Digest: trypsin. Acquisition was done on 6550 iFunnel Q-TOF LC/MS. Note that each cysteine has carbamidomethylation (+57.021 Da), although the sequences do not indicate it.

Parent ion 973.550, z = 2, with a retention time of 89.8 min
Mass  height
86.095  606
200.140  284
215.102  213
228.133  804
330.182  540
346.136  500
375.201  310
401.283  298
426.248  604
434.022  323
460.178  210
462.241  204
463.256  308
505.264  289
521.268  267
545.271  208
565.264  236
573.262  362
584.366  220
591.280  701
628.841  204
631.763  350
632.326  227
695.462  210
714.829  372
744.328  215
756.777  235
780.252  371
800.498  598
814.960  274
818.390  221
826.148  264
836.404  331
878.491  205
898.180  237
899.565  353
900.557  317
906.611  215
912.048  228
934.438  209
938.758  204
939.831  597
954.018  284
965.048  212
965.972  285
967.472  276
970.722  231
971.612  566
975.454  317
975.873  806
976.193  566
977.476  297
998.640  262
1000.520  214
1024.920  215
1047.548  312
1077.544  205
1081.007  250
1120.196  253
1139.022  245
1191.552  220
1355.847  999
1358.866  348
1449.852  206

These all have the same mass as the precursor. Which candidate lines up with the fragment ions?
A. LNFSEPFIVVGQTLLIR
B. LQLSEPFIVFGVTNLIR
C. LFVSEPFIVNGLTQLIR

LNFSEPFIVVGQTLLIR, option A. b and y ion matches: 10 for A, 1 for B and 2 for C.

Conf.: 99%
Ion assignments: 401.283 [y(3)]; 800.498 [y(7)]; 899.565 [y(8)]; 998.640 [y(9)]; 1355.847 [y(12)]; 228.133 [b(2)]; 375.201 [b(3)]; 462.241 [b(4)]; 591.280 [b(5)]; 1047.548 [b(9)]; 573.262 [b(5)-H2O]; 200.140 [a(2)]; 965.048 [precursor-NH3++]; 86.095 [L/I immonium]